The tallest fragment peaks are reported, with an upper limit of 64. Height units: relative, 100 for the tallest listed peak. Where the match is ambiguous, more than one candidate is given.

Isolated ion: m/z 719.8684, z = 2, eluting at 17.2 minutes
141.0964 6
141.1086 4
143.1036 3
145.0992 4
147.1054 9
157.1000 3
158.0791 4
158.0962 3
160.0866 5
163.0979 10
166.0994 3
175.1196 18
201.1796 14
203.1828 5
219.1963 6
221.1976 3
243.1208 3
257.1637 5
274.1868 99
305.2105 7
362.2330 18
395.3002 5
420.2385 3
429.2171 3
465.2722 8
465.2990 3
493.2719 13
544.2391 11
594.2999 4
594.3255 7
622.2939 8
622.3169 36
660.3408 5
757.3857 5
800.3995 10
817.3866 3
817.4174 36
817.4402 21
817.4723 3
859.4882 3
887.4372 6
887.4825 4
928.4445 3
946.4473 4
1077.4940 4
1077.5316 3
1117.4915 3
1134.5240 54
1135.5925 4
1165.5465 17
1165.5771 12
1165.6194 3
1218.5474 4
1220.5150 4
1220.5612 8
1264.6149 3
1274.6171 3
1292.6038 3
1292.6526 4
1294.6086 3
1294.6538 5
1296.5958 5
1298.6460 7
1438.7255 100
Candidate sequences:
1. (+304.21)-GMEPPAYDVR [0.99]
Formula: C56[13C]7H99N16[15N]O19S
Calculated mass: 1437.7229 Da
Mass error: -0.5 ppm
Intensity explained: 58%
Cleavages seen: 5 of 9
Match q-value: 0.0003
Neutral mass: 1437.722 Da
Stretches of unproven order: P4-D8
Labelled peaks: y1 at 175.1196, y2-NH3 at 257.1637, y2 at 274.1868, cleaved tag at 305.2105, b1 at 362.2330, a2 at 465.2722, b2 at 493.2719, internal PPAYD at 544.2391, a3 at 594.3255, b3 at 622.3169, y7-NH3 at 800.3995, y7 at 817.4174, y8-H2O at 928.4445, y9 at 1077.4940, b8 at 1165.5465, b9 at 1264.6149, precursor at 1438.7255

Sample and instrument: The sample under study is from Thermococcus eurythermalis. The sample: strain: A501; material: cells; medium: Thermococcales rich medium; genome: CP008887-CP008888. Protein cleavage by trypsin. For these measurements the instrument was TripleTOF 5600.